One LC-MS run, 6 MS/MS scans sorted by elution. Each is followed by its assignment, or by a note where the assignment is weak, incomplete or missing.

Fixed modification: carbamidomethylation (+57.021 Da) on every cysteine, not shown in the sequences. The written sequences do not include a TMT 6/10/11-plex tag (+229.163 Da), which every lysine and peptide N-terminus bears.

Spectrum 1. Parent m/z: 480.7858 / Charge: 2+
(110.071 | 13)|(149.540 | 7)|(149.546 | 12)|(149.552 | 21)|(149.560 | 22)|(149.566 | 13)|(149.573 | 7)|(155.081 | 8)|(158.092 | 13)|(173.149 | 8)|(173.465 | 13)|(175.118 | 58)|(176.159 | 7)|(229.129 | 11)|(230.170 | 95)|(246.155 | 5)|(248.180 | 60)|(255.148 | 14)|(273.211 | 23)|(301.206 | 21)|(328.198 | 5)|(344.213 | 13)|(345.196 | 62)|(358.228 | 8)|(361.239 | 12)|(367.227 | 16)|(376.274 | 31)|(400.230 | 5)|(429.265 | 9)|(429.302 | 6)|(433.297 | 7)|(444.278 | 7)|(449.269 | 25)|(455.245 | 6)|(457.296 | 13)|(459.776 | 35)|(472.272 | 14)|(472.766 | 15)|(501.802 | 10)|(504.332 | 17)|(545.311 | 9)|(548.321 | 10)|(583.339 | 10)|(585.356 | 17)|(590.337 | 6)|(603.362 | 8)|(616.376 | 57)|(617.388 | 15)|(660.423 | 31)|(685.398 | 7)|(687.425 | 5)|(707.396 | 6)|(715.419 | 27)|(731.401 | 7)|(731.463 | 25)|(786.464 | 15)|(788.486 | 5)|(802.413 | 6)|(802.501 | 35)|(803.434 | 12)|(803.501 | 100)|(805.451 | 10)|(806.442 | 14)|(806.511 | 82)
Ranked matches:
#1 N(deam)TVAVAR (0.60)
#2 DVALSAR (0.35)
More than one sequence is compatible with the scan.
What each peak is (top candidate): 175.118 is y1, 246.155 is y2, 616.376 is y6, 345.196 is b1, 545.311 is b3, 715.419 is b5, 158.092 is y1-NH3, 229.129 is y2-NH3, 328.198 is y3-NH3, 687.425 is a5, 472.272 is parent-NH3++, 230.170 is tag ion

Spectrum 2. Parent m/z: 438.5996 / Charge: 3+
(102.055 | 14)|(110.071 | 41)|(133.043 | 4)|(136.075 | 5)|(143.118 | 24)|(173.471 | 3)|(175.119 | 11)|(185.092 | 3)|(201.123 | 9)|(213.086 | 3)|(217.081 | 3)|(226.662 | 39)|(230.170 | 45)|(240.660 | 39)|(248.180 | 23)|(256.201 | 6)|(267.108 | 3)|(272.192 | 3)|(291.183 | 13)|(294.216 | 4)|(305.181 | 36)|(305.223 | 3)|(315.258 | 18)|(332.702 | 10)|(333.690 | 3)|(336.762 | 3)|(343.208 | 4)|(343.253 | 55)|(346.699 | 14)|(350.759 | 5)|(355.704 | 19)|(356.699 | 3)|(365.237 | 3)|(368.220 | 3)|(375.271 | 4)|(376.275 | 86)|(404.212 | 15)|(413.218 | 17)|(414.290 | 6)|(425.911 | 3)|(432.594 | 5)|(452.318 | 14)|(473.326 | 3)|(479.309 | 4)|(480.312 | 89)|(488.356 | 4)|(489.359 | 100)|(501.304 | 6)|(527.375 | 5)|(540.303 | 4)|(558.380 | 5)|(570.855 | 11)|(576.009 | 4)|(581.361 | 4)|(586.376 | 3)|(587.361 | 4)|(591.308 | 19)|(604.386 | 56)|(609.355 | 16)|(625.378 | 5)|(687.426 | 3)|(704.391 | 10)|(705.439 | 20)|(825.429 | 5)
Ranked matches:
#1 IHETN(deam)LK (0.99)
Mods: deamidation on N5
Precursor mass error: +1.0 ppm
Order not fixed by the main ion series: none
What each peak is: 376.275 is y1, 489.359 is y2, 604.386 is y3, 705.439 is y4, 343.253 is b1, 480.312 is b2, 240.660 is b2++, 609.355 is b3, 305.181 is b3++, 355.704 is b4++, 825.429 is b5, 413.218 is b5++, 586.376 is y3-H2O, 587.361 is y3-NH3, 687.426 is y4-H2O, 346.699 is b4-H2O++, 404.212 is b5-H2O++, 315.258 is a1, 452.318 is a2, 581.361 is a3, 432.594 is parent-H2O+++, 217.081 is internal TN(deam), 267.108 is internal HE, 102.055 is imm E, 110.071 is imm H, 230.170 is tag ion

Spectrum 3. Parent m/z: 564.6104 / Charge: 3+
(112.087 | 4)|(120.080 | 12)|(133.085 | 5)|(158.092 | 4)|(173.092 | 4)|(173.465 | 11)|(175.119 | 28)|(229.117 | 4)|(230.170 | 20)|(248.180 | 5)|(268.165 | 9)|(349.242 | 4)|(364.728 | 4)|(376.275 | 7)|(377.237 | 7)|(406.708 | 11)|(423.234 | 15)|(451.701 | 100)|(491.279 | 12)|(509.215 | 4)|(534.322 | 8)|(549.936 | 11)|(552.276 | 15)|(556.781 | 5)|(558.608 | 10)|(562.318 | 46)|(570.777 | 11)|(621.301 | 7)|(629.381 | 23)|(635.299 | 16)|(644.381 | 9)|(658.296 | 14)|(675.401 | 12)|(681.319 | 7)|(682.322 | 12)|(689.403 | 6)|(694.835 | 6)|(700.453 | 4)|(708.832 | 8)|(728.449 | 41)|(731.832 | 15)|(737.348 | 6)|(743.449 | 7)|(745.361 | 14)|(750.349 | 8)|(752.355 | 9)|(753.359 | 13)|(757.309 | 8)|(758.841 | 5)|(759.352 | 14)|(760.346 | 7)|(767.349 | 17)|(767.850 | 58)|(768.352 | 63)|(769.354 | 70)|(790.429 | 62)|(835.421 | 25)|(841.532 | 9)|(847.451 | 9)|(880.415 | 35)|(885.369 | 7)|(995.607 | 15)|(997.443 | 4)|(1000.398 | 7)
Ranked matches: unknown

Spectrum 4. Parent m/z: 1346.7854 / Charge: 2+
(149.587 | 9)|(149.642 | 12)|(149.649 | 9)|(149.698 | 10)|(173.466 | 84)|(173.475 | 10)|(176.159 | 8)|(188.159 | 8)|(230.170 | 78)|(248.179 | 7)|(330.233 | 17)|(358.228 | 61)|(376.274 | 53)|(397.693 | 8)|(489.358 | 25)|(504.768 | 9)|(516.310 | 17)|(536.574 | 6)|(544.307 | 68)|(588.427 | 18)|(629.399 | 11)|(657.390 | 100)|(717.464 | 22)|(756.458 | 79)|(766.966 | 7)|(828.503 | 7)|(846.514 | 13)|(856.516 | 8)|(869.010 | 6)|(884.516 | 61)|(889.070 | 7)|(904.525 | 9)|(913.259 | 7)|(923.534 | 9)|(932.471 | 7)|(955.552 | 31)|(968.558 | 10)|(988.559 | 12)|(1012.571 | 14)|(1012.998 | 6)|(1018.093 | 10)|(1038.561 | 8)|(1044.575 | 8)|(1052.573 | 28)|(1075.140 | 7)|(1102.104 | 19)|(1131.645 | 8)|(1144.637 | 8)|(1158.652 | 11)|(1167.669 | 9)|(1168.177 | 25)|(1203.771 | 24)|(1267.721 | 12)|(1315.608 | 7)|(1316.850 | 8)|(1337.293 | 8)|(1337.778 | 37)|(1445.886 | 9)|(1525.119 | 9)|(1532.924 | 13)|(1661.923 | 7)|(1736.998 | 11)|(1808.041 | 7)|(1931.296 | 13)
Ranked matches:
#1 QWLVQAGFSEIKEEVIK isolated at M+1 (0.99)
Mods: only the fixed ones
Order not fixed by the main ion series: none
What each peak is: 376.274 is y1, 489.358 is y2, 588.427 is y3, 717.464 is y4, 846.514 is y5, 1203.771 is y6, 1316.850 is y7, 1445.886 is y8, 1532.924 is y9, 766.966 is y9++, 1736.998 is y11, 869.010 is y11++, 1808.041 is y12, 904.525 is y12++, 968.558 is y13++, 1018.093 is y14++, 1167.669 is y16++, 358.228 is b1, 544.307 is b2, 657.390 is b3, 756.458 is b4, 884.516 is b5, 955.552 is b6, 1012.571 is b7, 923.534 is b12++, 1052.573 is b14++, 1102.104 is b15++, 1158.652 is b16++, 828.503 is y5-H2O, 330.233 is a1, 516.310 is a2, 629.399 is a3, 856.516 is a5, 1337.778 is parent-NH3++, 230.170 is tag ion, 1168.177 is y16++ M+1

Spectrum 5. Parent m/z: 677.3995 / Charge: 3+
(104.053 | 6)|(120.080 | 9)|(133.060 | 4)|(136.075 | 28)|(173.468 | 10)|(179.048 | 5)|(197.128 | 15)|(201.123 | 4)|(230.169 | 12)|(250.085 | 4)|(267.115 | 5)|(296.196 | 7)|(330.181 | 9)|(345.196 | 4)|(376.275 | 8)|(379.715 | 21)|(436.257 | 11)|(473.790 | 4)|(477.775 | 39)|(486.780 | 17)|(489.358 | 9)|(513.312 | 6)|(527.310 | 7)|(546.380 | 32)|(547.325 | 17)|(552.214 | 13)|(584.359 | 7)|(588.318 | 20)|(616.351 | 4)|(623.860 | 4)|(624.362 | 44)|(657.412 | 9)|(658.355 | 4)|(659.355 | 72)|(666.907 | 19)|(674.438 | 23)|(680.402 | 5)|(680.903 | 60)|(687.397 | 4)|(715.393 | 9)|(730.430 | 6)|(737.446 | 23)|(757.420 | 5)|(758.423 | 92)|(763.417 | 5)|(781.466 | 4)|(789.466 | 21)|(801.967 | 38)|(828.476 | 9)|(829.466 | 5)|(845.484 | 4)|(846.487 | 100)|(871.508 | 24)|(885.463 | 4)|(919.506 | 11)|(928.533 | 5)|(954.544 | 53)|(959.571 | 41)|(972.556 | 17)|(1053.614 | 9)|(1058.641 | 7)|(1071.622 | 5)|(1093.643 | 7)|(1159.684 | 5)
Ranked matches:
#1 SGVDAVLTVLGN(deam)QGKL (0.98)
Mods: deamidation on N12
Precursor mass error: -2.9 ppm
Order not fixed by the main ion series: S1-D4, K15-L16
What each peak is: 489.358 is y2, 546.380 is y3, 674.438 is y4, 789.466 is y5, 846.487 is y6, 959.571 is y7, 1058.641 is y8, 1159.684 is y9, 588.318 is b4, 659.355 is b5, 758.423 is b6, 871.508 is b7, 972.556 is b8, 1071.622 is b9, 657.412 is y4-NH3, 829.466 is y6-NH3, 954.544 is b8-H2O, 1053.614 is b9-H2O, 730.430 is a6, 201.123 is internal TV, 230.169 is tag ion

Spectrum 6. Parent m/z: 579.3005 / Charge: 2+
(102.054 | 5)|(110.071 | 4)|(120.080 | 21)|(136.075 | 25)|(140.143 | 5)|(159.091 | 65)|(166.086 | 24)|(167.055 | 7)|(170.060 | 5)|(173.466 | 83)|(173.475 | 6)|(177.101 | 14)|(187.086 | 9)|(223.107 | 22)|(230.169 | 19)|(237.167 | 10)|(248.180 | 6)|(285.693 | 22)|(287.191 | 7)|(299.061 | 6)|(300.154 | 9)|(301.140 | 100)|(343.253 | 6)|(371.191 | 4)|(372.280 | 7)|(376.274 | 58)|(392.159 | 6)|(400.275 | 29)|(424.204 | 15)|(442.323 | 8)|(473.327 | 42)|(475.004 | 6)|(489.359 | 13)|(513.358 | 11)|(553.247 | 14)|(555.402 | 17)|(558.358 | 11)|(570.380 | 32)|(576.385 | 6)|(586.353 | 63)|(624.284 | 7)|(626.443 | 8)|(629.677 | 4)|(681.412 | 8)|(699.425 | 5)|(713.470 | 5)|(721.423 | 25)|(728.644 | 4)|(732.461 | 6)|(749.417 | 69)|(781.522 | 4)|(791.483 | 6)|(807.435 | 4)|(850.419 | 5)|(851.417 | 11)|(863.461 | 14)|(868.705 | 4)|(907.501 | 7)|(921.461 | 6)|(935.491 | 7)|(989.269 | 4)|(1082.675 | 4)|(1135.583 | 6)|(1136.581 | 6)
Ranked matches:
#1 GLWYWGF (0.98)
Mods: only the fixed ones
Precursor mass error: -3.8 ppm
Order not fixed by the main ion series: none
What each peak is: 166.086 is y1, 223.107 is y2, 287.191 is b1, 400.275 is b2, 586.353 is b3, 749.417 is b4, 935.491 is b5, 372.280 is a2, 558.358 is a3, 721.423 is a4, 907.501 is a5, 120.080 is imm F, 136.075 is imm Y, 159.091 is imm W, 230.169 is tag ion

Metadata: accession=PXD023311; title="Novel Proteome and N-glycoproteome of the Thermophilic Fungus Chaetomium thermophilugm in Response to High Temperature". Sample organism: Thermochaetoides thermophila. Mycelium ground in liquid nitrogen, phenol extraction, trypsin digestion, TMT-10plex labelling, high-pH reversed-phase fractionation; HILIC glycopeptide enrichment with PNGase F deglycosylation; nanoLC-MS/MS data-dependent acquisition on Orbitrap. Sample details: strain: CGMCC 3.17990; material: mycelium; medium: CCM medium; time: 3 days growth; temperature: 30, 50 and 55 °C mixed in one TMT set; fraction: 12. The proteins underwent trypsin digestion. Note that the data were acquired on Q Exactive Plus with HCD fragmentation.